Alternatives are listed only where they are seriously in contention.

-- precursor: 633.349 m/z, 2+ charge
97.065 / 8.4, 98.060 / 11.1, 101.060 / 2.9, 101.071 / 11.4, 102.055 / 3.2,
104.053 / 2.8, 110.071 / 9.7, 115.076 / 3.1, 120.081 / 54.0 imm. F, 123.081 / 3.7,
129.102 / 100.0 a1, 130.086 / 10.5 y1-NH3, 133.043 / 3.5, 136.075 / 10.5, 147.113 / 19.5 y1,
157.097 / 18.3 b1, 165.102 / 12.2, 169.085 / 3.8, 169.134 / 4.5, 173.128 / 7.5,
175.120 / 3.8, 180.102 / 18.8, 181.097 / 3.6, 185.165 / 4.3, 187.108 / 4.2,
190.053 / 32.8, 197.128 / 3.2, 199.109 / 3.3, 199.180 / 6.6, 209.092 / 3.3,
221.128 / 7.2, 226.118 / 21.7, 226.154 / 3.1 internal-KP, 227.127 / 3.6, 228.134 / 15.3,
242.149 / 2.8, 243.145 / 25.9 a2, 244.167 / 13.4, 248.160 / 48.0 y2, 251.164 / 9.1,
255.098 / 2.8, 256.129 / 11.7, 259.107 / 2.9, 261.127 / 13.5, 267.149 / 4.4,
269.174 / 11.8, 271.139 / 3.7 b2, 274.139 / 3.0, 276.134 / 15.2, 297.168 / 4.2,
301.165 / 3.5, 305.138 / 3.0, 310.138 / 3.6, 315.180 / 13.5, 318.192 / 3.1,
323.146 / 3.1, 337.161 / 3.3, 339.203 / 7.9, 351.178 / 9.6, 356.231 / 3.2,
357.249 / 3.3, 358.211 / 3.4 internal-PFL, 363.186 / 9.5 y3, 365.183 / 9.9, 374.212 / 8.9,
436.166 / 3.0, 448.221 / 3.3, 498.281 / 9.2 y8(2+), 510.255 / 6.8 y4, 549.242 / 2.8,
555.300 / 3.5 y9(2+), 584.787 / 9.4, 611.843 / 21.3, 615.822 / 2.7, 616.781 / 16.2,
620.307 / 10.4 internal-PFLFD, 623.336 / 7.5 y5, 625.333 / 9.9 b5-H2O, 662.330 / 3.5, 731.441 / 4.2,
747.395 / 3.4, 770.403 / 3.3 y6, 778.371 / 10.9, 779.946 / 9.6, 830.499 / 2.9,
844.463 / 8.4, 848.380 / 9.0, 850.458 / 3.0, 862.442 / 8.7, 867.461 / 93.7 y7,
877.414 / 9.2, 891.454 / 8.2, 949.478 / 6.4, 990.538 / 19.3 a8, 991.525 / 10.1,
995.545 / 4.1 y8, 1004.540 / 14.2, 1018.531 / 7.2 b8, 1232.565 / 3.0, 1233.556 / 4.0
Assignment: (+43.01)-LNKPFLFDTK, 99%
PTMs: carbamylation on the N-terminus
Formula: C60H92N14O16
Monoisotopic mass: 1264.6816 Da
Protein: Calnexin (CANX, P27824)
Residues: 135-144
Residues whose order the peaks leave open: none

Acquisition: Sample from Homo sapiens. Conditions of this sample: strain: U2OS; treatment: hydroxyurea; time: 2 h; extract: His10-SUMO-2 conjugate purification (denaturing). Protein digestion was performed with trypsin. Note that fragmentation was by HCD.